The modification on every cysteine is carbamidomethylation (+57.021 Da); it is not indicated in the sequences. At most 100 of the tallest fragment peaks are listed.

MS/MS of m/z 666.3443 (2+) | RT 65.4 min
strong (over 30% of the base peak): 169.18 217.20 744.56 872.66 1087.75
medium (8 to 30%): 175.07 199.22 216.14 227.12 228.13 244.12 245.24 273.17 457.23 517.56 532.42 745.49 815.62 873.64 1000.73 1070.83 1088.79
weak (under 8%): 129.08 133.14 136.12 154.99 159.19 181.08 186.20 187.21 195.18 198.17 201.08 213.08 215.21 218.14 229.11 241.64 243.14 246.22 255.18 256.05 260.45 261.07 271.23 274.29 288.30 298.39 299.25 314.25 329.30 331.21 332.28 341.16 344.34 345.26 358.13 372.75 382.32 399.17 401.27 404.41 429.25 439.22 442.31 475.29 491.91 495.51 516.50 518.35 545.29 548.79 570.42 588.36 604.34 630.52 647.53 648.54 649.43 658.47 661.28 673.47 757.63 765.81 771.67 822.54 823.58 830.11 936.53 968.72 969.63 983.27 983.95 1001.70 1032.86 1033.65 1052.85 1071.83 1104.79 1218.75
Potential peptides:
1. LMSQGAPDMIIR, 0.99
Modified residues: none; Precursor mass error: +0.2 ppm; Backbone bonds with an ion: 9 of 11; Organism: Deinococcus radiodurans; Observed mass: 1330.674 Da
Assignments: [(217.20, "a2"), (245.24, "b2"), (288.30, "y2"), (314.25, "b3-H2O"), (332.28, "b3"), (442.31, "b4-H2O"), (517.56, "b5"), (532.42, "y4"), (570.42, "b6-H2O"), (588.36, "b6"), (630.52, "y5-NH3"), (647.53, "y5"), (744.56, "y6"), (745.49, "y6 isotope"), (815.62, "y7"), (872.66, "y8"), (873.64, "y8 isotope"), (1000.73, "y9"), (1001.70, "y9 isotope"), (1087.75, "y10"), (1088.79, "y10 isotope"), (1218.75, "y11")]

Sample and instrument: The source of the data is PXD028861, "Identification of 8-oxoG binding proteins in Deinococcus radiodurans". Organism of origin: Deinococcus radiodurans R1 = ATCC 13939 = DSM 20539. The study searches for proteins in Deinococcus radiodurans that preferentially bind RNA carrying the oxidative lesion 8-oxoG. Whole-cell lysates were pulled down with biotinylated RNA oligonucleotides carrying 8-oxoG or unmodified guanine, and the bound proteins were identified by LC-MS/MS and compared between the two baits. Protein cleavage by trypsin. Method used for fragmentation: HCD. Fragment masses are of low resolution, good to about 0.5 m/z.